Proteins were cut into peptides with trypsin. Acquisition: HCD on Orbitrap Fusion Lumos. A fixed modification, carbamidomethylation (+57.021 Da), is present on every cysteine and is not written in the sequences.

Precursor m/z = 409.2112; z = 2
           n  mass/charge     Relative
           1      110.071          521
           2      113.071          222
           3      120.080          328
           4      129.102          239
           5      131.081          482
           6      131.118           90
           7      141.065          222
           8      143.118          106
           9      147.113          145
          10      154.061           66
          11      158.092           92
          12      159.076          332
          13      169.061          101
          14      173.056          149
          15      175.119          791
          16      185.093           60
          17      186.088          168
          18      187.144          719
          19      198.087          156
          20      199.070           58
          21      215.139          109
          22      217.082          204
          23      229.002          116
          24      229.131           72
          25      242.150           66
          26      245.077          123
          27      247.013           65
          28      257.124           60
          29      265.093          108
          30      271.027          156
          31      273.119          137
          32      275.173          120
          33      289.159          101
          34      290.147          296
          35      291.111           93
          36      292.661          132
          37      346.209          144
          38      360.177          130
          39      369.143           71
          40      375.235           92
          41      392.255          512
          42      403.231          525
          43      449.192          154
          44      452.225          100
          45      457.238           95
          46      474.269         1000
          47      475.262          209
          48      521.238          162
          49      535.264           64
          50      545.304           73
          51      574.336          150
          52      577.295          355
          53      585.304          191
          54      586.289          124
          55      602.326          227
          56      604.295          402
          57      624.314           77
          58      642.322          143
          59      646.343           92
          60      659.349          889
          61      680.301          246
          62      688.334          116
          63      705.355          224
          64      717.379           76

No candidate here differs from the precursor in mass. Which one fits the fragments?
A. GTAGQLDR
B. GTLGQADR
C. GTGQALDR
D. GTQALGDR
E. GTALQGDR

Answer: C (GTGQALDR).

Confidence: 99%
Matched peaks: [(474.269, "y4"), (659.349, "y6"), (175.119, "y1"), (403.231, "y3"), (131.081, "a2"), (159.076, "b2"), (290.147, "y2"), (602.326, "y5"), (141.065, "b2-H2O"), (585.304, "y5-NH3"), (186.088, "internal GQ"), (198.087, "b3-H2O"), (642.322, "y6-NH3"), (273.119, "y2-NH3"), (292.661, "y5-H2O++"), (457.238, "y4-NH3"), (158.092, "y1-NH3"), (257.124, "internal GQA")]